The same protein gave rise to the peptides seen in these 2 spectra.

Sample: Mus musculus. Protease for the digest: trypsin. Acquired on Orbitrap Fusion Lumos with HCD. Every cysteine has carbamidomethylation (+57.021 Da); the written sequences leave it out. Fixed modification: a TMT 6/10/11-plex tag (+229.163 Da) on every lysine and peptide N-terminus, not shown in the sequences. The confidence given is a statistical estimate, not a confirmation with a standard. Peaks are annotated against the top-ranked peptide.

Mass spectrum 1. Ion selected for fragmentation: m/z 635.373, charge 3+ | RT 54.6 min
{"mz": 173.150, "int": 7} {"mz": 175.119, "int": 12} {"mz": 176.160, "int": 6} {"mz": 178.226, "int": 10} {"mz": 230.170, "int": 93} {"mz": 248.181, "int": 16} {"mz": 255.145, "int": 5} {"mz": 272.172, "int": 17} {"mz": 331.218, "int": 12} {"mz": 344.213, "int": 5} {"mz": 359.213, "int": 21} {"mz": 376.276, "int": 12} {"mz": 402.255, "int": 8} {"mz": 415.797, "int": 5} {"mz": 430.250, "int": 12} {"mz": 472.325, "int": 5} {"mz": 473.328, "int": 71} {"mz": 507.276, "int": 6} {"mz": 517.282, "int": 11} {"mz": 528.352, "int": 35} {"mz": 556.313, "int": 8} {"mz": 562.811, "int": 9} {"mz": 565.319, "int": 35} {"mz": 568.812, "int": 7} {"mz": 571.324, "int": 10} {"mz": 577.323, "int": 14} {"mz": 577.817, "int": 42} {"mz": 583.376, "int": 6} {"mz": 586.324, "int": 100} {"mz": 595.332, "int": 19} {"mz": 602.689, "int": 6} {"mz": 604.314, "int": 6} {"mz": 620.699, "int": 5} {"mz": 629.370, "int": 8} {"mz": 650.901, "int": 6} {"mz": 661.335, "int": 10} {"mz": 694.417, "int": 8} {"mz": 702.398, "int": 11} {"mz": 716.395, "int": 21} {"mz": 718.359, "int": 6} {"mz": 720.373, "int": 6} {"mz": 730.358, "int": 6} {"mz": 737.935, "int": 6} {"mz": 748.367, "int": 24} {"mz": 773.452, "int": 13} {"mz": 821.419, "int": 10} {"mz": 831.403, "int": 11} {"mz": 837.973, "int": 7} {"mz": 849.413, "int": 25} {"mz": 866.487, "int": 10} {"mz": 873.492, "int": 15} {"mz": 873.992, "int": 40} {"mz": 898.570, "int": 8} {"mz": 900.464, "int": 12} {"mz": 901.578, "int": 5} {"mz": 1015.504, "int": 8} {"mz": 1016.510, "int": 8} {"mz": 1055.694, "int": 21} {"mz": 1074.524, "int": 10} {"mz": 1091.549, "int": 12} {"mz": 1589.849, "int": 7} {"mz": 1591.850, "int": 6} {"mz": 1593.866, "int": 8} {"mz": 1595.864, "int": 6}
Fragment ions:
376.276 y1+
473.328 y2+
415.797 y3++
1055.694 y5+
528.352 y5++
650.901 y8++
694.417 y9++
737.935 y10++
773.452 y11++
359.213 b1+
430.250 b2+
517.282 b3+
604.314 b4+
661.335 b5+
748.367 b6+
849.413 b7+
1074.524 b9+
716.395 b10++
730.358 b6-H2O+
831.403 b7-H2O+
331.218 a1+
402.255 a2+
720.373 a6+
821.419 a7+
629.370 precursor-H2O+++
583.376 PQK internal
230.170 tag ion
Plausible peptides: {"EASSGSTPQKPK": "99%"}

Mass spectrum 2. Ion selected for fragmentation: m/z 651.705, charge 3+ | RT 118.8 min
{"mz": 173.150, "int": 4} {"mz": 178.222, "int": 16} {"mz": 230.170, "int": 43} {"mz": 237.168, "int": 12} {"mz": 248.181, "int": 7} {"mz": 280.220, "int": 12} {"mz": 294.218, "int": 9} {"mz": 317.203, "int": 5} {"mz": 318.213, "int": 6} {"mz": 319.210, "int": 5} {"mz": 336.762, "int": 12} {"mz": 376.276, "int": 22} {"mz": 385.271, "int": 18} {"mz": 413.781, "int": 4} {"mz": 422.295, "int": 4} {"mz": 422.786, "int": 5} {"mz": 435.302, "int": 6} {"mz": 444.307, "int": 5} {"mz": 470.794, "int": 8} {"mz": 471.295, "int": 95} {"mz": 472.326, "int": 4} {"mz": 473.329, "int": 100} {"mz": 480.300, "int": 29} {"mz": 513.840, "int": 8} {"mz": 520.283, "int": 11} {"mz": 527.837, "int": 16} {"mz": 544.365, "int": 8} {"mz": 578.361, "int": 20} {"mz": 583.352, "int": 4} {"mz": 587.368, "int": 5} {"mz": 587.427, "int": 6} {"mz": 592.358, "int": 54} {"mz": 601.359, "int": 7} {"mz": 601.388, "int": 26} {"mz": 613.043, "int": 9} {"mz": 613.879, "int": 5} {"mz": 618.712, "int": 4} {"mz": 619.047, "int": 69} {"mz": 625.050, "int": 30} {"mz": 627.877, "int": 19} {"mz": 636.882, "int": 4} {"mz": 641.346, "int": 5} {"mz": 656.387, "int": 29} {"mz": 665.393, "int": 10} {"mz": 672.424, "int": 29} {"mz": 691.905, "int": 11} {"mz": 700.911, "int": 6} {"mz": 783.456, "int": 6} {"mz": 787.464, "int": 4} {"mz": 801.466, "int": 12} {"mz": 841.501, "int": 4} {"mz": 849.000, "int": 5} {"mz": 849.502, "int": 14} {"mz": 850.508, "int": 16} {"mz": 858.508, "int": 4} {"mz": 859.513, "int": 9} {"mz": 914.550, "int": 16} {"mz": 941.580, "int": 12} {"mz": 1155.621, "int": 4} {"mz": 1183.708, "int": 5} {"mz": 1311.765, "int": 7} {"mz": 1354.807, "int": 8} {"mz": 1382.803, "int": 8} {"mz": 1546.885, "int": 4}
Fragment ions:
376.276 y1+
473.329 y2+
237.168 y2++
544.365 y3+
601.388 y4+
672.424 y5+
801.466 y6+
914.550 y7+
587.427 b1+
294.218 b1++
520.283 b5++
641.346 b7++
783.456 y6-H2O+
1155.621 y10-H3PO4+
849.502 b3-H2O+
385.271 b3-H3PO4++
413.781 b4-H3PO4++
941.580 b5-H3PO4+
471.295 b5-H3PO4++
527.837 b6-H3PO4++
1183.708 b7-H3PO4+
592.358 b7-H3PO4++
627.877 b8-H3PO4++
1311.765 b9-H3PO4+
656.387 b9-H3PO4++
1382.803 b10-H3PO4+
691.905 b10-H3PO4++
619.047 precursor-H3PO4+++
230.170 tag ion
Plausible peptides: {"KLS(+79.97)GDLEAGAPK": "99%"}

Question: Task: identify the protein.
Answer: Treacle protein (Tcof1, O08784).

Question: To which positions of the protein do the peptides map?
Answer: EASSGSTPQKPK (1108-1119), KLSGDLEAGAPK (1189-1200).

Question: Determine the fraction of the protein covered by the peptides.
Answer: covered=24; length=1320 residues; coverage=2%